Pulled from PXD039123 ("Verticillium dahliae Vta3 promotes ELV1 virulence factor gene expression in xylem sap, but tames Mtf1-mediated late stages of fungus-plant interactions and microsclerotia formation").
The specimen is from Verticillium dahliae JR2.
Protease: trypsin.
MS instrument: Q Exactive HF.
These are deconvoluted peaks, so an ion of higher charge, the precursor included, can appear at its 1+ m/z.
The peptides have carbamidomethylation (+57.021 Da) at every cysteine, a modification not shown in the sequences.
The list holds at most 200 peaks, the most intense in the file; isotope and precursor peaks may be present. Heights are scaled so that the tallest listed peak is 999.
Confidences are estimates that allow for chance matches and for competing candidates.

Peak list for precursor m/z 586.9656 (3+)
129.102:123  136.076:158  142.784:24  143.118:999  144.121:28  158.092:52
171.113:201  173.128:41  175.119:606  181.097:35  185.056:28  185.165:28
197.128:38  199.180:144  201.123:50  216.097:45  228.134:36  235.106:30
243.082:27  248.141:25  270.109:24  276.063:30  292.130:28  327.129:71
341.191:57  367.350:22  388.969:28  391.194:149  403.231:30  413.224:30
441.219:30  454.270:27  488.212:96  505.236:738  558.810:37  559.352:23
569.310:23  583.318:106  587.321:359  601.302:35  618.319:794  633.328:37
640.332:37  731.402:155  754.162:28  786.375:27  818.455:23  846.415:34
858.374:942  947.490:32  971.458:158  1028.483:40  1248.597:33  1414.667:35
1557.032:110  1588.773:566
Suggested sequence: GLPSRIECDIINTDR
Estimated probability: 0.99
Chemical formula: C72H123N23O26S
Calculated mass: 1757.8730 Da
Error: +1.1 ppm
Cleavages seen: 7 of 14
Measured neutral mass: 1757.875 Da
Order not fixed by the main ion series: G1-L2, P3-R5, I6-D9, T13-D14
Annotation:
143.118  a2
144.121  a2 iso1
158.092  y1-NH3
171.113  b2
175.119  y1
216.097  internal-NT
228.134  internal-IN
276.063  internal-CD
341.191  internal-PSR
391.194  y3
488.212  y4-NH3
505.236  y4
583.318  internal-PSRIE
618.319  y5
731.402  y6
786.375  y13-NH3²⁺
1028.483  b9
1248.597  y10
1588.773  y13